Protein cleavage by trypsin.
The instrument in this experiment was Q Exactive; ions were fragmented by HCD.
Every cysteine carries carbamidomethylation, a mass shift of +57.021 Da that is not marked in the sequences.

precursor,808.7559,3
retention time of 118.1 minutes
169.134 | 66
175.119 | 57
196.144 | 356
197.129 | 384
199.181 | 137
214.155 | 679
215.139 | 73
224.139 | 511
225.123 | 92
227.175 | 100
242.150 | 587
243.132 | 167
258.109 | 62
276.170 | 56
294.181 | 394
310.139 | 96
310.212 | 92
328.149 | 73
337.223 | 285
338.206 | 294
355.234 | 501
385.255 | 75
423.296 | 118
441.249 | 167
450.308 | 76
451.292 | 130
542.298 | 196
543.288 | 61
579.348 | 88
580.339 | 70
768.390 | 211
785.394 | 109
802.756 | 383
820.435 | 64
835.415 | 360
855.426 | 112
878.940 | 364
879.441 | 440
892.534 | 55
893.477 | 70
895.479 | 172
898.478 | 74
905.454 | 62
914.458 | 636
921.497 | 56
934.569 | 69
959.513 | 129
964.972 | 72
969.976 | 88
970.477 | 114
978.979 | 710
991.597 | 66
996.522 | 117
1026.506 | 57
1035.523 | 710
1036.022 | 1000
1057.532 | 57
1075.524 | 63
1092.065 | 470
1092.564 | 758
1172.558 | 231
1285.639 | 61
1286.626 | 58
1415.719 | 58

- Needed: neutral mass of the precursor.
  Taking the proton mass 1.00728 off the m/z and then multiplying by 3 gives 2423.246 Da.

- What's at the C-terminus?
  Lysine, K.

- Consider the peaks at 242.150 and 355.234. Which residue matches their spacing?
  It works out to 113.084, which fits leucine or isoleucine (L/I) (residue mass 113.084).

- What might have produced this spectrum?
  QLIIEASPMRLPGYSPETFFK
Confidence in the match: high

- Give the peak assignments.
  int LI-CO 199.181; a2 214.155; int IE-CO 215.139; b2-H2O 224.139; b2-NH3 225.123; int LI 227.175; b2 242.150; int IE 243.132; y2-H2O 276.170; y2 294.181; int PET-H2O 310.139; int PET 328.149; b3-H2O 337.223; b3-NH3 338.206; b3 355.234; y3 441.249; b4-H2O 450.308; b4-NH3 451.292; y4 542.298; b5-H2O 579.348; b5-NH3 580.339; y6 768.390; prec-H2O+++ 802.756; b15-NH3++ 820.435; y7 855.426; y15++ 878.940; y15++ M+1 879.441; y16-H2O++ 905.454; y16++ 914.458; y17-H2O++ 969.976; y17-H2O++ M+1 970.477; y17++ 978.979; y18++ 1035.523; y18++ M+1 1036.022; b19-NH3++ 1057.532; y19++ 1092.065; y19++ M+1 1092.564; y10 1172.558; y11 1285.639